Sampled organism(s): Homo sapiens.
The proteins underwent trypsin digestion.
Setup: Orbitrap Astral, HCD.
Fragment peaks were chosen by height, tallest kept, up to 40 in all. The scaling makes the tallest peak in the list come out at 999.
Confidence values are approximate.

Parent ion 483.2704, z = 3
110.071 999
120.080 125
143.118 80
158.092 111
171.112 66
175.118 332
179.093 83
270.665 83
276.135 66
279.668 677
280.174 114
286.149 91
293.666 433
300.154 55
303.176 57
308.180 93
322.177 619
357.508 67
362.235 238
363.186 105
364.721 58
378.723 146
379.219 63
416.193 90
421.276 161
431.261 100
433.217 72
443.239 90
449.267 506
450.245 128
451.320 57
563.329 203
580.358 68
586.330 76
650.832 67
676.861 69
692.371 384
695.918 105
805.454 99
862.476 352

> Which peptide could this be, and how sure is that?
[+304.2071]-GSHGLEIFQR 99%

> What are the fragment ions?
110.071: immonium H
322.177: b4^2
449.267: b2
293.666: b3^2
692.371: y5
862.476: y7
175.118: y1
362.235: b1
563.329: y4
421.276: a2
378.723: b5^2
450.245: y3
120.080: immonium F
158.092: y1-17
431.261: b2-18
805.454: y6
286.149: y2-17
443.239: b6^2
143.118: internal-GL-28
586.330: b3
433.217: y3-17
171.112: internal-GL
276.135: internal-FQ
303.176: y2
300.154: internal-GLE

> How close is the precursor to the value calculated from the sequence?
m/z calculated: 483.2707. Resulting error: -0.7 ppm.

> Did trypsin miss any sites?
No missed sites.